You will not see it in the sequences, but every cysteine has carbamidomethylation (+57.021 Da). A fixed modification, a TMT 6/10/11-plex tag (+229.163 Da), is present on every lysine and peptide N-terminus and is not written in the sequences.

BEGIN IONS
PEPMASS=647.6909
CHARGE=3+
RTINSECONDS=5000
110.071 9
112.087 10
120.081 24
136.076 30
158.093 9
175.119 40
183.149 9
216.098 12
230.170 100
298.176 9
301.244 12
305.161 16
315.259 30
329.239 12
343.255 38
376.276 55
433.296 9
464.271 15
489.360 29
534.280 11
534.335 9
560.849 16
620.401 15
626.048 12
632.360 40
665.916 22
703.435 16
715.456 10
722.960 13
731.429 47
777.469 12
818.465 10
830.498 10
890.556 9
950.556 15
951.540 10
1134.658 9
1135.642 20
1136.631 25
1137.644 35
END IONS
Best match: SFPAVVGTADM[+15.9949]MLK
Estimated confidence: 0.95
Monoisotopic mass: 1940.0517 Da | Mass error: -0.4 ppm | Intensity explained: 43% | From protein: Carboxysome assembly protein CcmO (ccmO, P46205) | Location: 24-37 | Species: Synechococcus elongatus
Ion assignments:
230.170	cleaved tag
376.276	y1
731.429	b5
632.360	b4
489.360	y2
120.081	imm(F)
703.435	a5
464.271	b2
620.401	y3
830.498	b6
818.465	y5-CH4SO

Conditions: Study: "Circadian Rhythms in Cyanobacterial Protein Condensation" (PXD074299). Sampled organism(s): Synechococcus elongatus PCC 7942 = FACHB-805. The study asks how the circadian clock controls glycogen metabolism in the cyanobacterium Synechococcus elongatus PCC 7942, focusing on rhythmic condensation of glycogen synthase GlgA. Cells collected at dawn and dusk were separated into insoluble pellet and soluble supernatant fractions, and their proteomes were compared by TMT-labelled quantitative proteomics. Experimental condition: strain: PCC 7942; time: dusk; extract: insoluble pellet fraction. Cleavage enzyme: trypsin. Instrument = Orbitrap Fusion Lumos; fragmentation = HCD.